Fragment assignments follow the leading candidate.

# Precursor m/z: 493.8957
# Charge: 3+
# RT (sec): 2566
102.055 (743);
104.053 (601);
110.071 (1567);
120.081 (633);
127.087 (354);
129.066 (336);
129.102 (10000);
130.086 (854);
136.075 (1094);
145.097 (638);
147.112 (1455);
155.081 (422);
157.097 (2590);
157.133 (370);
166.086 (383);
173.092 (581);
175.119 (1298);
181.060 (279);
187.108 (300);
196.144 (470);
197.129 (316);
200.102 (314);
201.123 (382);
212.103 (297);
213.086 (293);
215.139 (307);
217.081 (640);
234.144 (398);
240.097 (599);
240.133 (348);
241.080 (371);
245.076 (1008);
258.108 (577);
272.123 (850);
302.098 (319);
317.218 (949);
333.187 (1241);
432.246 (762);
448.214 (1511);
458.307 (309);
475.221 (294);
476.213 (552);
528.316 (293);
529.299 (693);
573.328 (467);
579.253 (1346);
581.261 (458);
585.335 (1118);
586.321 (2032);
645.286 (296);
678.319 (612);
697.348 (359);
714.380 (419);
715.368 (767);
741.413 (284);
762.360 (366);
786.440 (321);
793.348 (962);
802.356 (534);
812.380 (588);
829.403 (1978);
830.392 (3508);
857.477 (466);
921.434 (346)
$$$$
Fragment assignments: 102.06 = immonium E | 104.05 = immonium M | 145.10 = a2 | 155.08 = b2-H2O | 173.09 = b2 | 175.12 = y1 | 333.19 = y3 | 448.21 = y4 | 579.25 = y5 | 581.26 = y10-NH3 2+ | 645.29 = y11-H2O 2+ | 678.32 = y6 | 793.35 = y7 | 802.36 = b7
Proposed peptide: ATEQEKDVMDSAR (99%)
Monoisotopic mass: 1478.6671 Da
Precursor error: -1.2 ppm
Share of listed intensity explained: 20%
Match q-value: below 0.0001
Protein's organism: Mus musculus
Measured neutral mass: 1478.665 Da

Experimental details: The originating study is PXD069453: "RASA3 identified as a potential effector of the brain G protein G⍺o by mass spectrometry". Sample from Mus musculus. Experimental condition: material: whole brain lysate immunoprecipitate; treatment: anti-Gαo IP, GDP; dose: 100 µM nucleotide; extract: gel plug in-gel tryptic digest. Protease used: trypsin. MS instrument: Q Exactive Plus.